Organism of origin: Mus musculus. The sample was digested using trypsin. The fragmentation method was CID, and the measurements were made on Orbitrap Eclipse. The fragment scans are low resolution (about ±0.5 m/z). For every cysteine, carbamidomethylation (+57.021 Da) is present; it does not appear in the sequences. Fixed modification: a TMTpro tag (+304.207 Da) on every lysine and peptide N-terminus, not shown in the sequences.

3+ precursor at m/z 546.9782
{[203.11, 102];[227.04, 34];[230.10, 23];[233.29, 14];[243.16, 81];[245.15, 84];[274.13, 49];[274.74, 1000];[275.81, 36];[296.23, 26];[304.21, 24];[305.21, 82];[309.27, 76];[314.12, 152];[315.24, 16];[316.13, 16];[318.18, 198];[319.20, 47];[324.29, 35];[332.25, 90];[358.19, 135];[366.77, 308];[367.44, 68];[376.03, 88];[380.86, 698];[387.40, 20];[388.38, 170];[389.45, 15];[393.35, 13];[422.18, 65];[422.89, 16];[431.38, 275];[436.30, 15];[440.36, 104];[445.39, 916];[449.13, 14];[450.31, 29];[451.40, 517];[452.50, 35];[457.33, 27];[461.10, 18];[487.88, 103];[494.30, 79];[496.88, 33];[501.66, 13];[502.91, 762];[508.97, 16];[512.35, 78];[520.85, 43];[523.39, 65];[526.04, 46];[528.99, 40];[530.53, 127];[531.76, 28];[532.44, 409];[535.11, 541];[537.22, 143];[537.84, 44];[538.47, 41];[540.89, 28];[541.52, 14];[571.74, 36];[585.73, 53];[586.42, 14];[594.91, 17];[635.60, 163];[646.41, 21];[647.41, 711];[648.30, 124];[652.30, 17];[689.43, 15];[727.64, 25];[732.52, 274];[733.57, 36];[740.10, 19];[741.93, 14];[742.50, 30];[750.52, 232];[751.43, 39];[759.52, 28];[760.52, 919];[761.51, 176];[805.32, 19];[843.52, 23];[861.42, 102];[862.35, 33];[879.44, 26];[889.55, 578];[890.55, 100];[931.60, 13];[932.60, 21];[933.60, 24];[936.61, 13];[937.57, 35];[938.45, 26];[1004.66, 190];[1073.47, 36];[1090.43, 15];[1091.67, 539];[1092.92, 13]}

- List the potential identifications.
  #1 AGDVLEDSPK (90%)
#2 AGVDLEDSPK (5%)
The peaks leave doubt about the order of one residue pair.

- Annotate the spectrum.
  451.40 -> y1; 635.60 -> y3; 318.18 -> y3++; 750.52 -> y4; 376.03 -> y4++; 440.36 -> y5++; 496.88 -> y6++; 647.41 -> b4; 760.52 -> b5; 380.86 -> b5++; 889.55 -> b6; 445.39 -> b6++; 1004.66 -> b7; 502.91 -> b7++; 530.53 -> y2-H2O; 732.52 -> y4-H2O; 431.38 -> y5-H2O++; 487.88 -> y6-H2O++; 742.50 -> b5-H2O; 274.74 -> y2++ or b3++; 1091.67 -> y7 or b8; 452.50 -> y1 iso1; 648.30 -> b4 iso1; 751.43 -> y4 iso1; 761.51 -> b5 iso1; 890.55 -> b6 iso1

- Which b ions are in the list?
  b4, b5, b6 and b7.